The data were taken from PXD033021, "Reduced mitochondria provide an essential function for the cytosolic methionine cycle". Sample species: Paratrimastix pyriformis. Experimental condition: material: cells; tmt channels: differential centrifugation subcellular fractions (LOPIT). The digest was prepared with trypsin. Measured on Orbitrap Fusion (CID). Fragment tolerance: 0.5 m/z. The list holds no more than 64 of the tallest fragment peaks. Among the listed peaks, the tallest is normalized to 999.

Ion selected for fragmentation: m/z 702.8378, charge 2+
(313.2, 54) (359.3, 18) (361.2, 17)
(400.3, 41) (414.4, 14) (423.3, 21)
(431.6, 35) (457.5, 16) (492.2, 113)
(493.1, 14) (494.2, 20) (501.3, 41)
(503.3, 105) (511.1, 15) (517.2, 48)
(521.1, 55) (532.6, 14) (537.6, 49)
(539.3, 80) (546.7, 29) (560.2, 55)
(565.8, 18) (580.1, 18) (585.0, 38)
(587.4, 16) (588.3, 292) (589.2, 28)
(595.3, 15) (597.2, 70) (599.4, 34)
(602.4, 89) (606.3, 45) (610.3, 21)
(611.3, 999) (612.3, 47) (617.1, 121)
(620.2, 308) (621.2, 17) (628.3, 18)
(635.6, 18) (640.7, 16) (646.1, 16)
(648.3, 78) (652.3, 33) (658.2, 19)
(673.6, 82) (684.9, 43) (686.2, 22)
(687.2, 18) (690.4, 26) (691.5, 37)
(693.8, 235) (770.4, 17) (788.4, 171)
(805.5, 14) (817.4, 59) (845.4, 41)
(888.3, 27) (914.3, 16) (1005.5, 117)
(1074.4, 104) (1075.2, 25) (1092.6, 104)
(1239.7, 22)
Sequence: [+229.1629]-EGTALSGC[+57.0215]SFF
Reliability: 0.99
Modifications: a TMT 6/10/11-plex tag on the N-terminus and carbamidomethylation on C8; Chemical formula: C59[13C]4H94N13[15N]O20S; Theoretical neutral mass: 1403.6594 Da; Error: +1.2 ppm; Share of listed intensity explained: 37%; Bond coverage: 7 of 10; Protein: Phosphorylase superfamily protein (PAPYR_2358, A0ABQ8UQ64); Location: 179-189; Neutral mass: 1403.661 Da; Termini: one end was not made by the enzyme; Order not fixed by the main ion series: E1-T3, L5-S6
Explained peaks:
(313.2, 54)[y2] (359.3, 18)[?] (361.2, 17)[?]
(400.3, 41)[y3] (414.4, 14)[?] (423.3, 21)[?]
(431.6, 35)[?] (457.5, 16)[?] (492.2, 113)[?]
(493.1, 14)[?] (494.2, 20)[?] (501.3, 41)[?]
(503.3, 105)[?] (511.1, 15)[?] (517.2, 48)[b3]
(521.1, 55)[?] (532.6, 14)[?] (537.6, 49)[?]
(539.3, 80)[?] (546.7, 29)[?] (560.2, 55)[y4]
(565.8, 18)[?] (580.1, 18)[?] (585.0, 38)[?]
(587.4, 16)[?] (588.3, 292)[b4] (589.2, 28)[b4 M+1]
(595.3, 15)[?] (597.2, 70)[?] (599.4, 34)[y5-H2O]
(602.4, 89)[?] (606.3, 45)[?] (610.3, 21)[?]
(611.3, 999)[?] (612.3, 47)[?] (617.1, 121)[y5]
(620.2, 308)[?] (621.2, 17)[?] (628.3, 18)[?]
(635.6, 18)[?] (640.7, 16)[?] (646.1, 16)[?]
(648.3, 78)[?] (652.3, 33)[?] (658.2, 19)[?]
(673.6, 82)[?] (684.9, 43)[?] (686.2, 22)[y6-H2O]
(687.2, 18)[?] (690.4, 26)[?] (691.5, 37)[?]
(693.8, 235)[p-H2O(2+)] (770.4, 17)[b6-H2O] (788.4, 171)[b6]
(805.5, 14)[?] (817.4, 59)[y7] (845.4, 41)[b7]
(888.3, 27)[y8] (914.3, 16)[?] (1005.5, 117)[b8]
(1074.4, 104)[b9-H2O] (1075.2, 25)[b9-H2O M+1] (1092.6, 104)[b9]
(1239.7, 22)[b10]